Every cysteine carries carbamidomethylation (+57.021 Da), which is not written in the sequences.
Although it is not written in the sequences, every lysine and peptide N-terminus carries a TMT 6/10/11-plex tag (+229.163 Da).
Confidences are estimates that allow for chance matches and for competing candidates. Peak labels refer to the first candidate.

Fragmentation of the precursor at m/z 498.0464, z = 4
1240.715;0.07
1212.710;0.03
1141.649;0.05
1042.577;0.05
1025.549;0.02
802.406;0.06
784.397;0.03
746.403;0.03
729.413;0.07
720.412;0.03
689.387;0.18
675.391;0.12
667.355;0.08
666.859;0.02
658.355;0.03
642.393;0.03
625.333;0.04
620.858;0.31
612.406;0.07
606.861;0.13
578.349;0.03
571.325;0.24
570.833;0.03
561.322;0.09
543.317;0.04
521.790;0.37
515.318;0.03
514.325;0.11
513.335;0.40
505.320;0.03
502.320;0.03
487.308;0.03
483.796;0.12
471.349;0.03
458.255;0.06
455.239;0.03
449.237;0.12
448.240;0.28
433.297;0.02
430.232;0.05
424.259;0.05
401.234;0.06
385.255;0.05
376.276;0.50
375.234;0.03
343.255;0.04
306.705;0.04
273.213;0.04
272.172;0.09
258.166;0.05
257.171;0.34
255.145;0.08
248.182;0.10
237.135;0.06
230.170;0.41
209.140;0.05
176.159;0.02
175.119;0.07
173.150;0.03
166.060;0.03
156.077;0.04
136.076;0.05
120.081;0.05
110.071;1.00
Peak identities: 376.276 [y1+], 513.335 [y2+], 257.171 [y2++], 612.406 [y3+], 306.705 [y3++], 375.234 [y4++], 343.255 [b1+], 1042.577 [b7+], 521.790 [b7++], 1141.649 [b8+], 571.325 [b8++], 1240.715 [b9+], 620.858 [b9++], 689.387 [b10++], 1025.549 [b7-NH3+], 1212.710 [a9+], 209.140 [VH-CO internal], 237.135 [VH internal], 110.071 [Imm-H], 230.170 [cleaved tag]
Proposed sequence: LLGEREDVVHVHK (confidence 99%)
Error: -0.4 ppm
Backbone bonds with an ion: 7 of 12
From protein: Peptidyl-glycine alpha-amidating monooxygenase (PAM, P19021)
Measured neutral mass: 1988.156 Da
Order not fixed by the main ion series: L2-D7

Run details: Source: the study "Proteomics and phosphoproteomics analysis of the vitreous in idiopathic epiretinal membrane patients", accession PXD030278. Species: Homo sapiens. Experimental condition: material: vitreous humor. The protease here was trypsin. Tandem mass spectra were obtained on Orbitrap Exploris 480 by means of HCD fragmentation.